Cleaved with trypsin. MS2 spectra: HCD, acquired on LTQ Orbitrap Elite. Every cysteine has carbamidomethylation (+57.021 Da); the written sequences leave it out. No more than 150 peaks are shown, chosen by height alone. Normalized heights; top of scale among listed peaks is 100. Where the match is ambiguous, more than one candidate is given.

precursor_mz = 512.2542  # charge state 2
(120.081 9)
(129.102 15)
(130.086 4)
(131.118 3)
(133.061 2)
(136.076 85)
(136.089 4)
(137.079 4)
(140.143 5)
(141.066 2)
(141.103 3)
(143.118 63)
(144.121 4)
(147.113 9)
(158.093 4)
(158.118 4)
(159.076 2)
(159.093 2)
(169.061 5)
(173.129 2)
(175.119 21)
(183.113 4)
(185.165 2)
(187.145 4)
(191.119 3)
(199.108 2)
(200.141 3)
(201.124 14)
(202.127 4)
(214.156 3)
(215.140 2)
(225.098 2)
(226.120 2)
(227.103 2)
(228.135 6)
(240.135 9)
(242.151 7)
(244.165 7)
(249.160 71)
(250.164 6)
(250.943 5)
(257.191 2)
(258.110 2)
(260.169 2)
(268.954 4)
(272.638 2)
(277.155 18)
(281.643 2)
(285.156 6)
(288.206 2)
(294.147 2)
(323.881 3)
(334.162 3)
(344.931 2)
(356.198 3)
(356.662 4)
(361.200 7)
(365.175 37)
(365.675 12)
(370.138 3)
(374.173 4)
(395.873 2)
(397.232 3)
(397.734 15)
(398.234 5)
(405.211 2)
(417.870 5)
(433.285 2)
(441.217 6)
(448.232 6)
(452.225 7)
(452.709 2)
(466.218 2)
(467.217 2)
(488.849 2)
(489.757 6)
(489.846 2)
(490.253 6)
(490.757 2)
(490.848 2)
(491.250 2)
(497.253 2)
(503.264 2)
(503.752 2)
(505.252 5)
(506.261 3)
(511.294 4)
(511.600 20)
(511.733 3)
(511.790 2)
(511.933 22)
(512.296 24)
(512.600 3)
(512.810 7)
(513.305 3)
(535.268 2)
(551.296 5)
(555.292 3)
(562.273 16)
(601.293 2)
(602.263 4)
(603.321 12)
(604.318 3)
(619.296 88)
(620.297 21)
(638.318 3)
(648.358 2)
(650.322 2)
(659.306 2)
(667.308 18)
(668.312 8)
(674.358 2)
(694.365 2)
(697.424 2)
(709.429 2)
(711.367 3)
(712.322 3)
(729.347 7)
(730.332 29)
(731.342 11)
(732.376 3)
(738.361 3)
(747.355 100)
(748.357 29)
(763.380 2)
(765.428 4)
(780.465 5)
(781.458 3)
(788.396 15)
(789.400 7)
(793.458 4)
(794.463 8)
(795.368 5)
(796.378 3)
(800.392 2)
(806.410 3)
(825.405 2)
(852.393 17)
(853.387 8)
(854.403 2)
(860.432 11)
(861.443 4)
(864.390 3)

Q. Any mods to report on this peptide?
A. No modifications to list.

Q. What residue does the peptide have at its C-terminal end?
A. Arginine (R).

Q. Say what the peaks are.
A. 175.12 y1 +R, 361.20 y2 +W, 448.23 y3 +S, 505.25 y4 +G, 562.27 y5 +G, 281.64 y5++, 619.30 y6 +G, 747.36 y7 +Q, 860.43 y8 +L, 277.16 b2 +YL, 405.21 b3 +Q, 158.09 y1-NH3, 272.64 y5-H2O++, 601.29 y6-H2O, 602.26 y6-NH3, 729.35 y7-H2O, 730.33 y7-NH3, 365.18 y7-H2O++, 249.16 a2, 214.16 internal LQ-CO, 242.15 internal LQ, 136.08 immonium Y, 159.09 immonium W, 137.08 immonium Y M+1, 250.16 a2 M+1, 365.68 y7-H2O++ M+1, 620.30 y6 M+1, 748.36 y7 M+1, 861.44 y8 M+1

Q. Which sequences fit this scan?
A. YLQGGGSWR (0.99)

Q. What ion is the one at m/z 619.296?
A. That peak, m/z 619.296, is y6: the last 6 residues (GGGSWR), charge 1+.

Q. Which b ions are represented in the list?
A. b2 and b3.

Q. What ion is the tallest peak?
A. The peak at m/z 747.355 comes from y7, that is, the last 7 residues (QGGGSWR), charge 1+.